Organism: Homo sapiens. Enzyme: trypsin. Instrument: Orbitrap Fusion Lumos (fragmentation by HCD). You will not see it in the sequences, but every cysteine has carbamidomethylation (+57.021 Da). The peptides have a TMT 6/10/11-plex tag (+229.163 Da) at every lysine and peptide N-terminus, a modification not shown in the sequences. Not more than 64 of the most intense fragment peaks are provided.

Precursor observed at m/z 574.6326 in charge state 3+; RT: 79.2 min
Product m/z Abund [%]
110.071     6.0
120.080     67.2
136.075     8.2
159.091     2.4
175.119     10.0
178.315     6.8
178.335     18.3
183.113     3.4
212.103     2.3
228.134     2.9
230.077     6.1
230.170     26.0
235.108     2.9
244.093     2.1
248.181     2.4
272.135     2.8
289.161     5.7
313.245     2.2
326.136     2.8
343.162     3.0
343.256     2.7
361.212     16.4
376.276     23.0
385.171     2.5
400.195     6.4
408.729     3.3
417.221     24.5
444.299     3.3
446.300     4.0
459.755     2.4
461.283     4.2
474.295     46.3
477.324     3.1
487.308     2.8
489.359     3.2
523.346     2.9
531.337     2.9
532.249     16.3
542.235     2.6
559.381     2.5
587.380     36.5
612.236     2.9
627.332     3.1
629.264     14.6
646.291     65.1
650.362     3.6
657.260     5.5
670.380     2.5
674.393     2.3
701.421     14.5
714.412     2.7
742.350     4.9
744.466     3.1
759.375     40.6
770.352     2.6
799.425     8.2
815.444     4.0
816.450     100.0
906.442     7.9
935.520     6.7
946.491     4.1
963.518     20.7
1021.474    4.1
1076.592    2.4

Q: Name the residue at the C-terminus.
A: Residue: arginine (R).

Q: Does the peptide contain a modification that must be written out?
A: No modification to report.

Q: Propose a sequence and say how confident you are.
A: MLLNDFLNDQNR
Confidence in the match: 99%
Other contenders: n/a

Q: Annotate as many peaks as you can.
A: 816.450 b_5 | 120.080 immonium F | 646.291 y_5 | 474.295 b_2 | 759.375 y_6 | 587.380 b_3 | 230.170 tag ion | 417.221 y_3 | 963.518 b_6 | 361.212 b_1 | 532.249 y_4 | 629.264 y_5-NH3 | 701.421 b_4 | 175.119 y_1 | 799.425 b_5-NH3 | 906.442 y_7 | 935.520 a_6 | 400.195 y_3-NH3 | 230.077 internal ND | 289.161 y_2 | 742.350 y_6-NH3 | 1021.474 y_8 | 946.491 b_6-NH3 | 446.300 a_2 | 343.162 internal LND | 228.134 internal LN | 272.135 y_2-NH3 | 559.381 a_3 | 244.093 internal DQ